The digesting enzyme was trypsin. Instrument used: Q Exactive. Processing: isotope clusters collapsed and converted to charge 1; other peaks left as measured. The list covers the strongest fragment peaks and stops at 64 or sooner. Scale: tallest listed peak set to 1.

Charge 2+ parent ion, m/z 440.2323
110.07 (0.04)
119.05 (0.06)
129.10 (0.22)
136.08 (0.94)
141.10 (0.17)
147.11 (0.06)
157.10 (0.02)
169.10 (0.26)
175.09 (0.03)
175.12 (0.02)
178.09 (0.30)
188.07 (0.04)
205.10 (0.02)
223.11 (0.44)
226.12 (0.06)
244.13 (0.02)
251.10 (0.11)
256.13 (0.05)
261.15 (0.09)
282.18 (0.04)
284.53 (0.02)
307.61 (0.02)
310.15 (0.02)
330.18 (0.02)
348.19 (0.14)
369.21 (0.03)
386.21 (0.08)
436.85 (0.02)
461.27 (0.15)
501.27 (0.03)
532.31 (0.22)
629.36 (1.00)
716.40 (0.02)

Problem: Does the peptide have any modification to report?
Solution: No modifications to list.

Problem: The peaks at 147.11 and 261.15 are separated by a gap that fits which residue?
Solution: Spacing 114.04 -> asparagine (N), residue mass 114.04.

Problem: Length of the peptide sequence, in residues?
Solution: 8 residues in total.

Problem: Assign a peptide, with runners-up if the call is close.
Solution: YSPALSNK
Match confidence: 99%
Close rivals: none in contention

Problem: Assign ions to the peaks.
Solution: y6+ at 629.36 | Y immonium at 136.08 | a2+ at 223.11 | PA internal at 169.10 | y1-H2O+ at 129.10 | y5+ at 532.31 | PA-CO internal at 141.10 | y4+ at 461.27 | y3+ at 348.19 | b2+ at 251.10 | y2+ at 261.15 | y1+ at 147.11 | SPA internal at 256.13 | PAL internal at 282.18 | SPAL internal at 369.21 | y7+ at 716.40 | y2-NH3+ at 244.13

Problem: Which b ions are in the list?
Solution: b2.